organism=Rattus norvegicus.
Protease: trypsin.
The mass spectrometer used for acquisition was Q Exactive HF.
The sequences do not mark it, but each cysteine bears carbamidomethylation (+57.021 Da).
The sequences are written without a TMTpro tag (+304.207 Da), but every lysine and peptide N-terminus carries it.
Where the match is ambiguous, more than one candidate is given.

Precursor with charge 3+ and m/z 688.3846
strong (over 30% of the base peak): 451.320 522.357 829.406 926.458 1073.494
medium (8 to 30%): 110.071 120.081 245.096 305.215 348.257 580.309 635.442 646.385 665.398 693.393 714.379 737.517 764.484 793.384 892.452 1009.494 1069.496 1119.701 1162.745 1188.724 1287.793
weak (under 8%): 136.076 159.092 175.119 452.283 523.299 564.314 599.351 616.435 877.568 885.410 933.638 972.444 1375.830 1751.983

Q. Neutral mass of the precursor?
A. Take the m/z, subtract 1.00728, multiply what remains by 3, and you get 2062.132 Da.

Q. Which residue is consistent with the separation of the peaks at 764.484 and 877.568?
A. Observed 113.084, residue mass 113.084, matched to leucine or isoleucine (L/I).

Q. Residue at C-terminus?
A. Lysine [K].

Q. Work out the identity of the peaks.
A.
y1: 451.32
y2: 522.36
y3: 635.44
y4: 764.48
y5: 877.57
b1: 452.28
b2: 599.35
b3: 714.38
b4: 829.41
b5: 926.46
b6: 1073.49
b6-CH4SO: 1009.49
int PM(ox): 245.10
imm F: 120.08
tag ion: 305.22

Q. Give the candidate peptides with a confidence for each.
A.
1) FFDDPM(ox)LLELAK: very high

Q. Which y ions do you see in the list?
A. y1, y2, y3, y4 and y5.

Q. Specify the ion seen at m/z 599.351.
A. The peak at m/z 599.351 is the ion b2, which here means the first 2 residues (FF), charge 1+.

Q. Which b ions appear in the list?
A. b1, b2, b3, b4, b5 and b6.

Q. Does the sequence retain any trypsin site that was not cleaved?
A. Zero.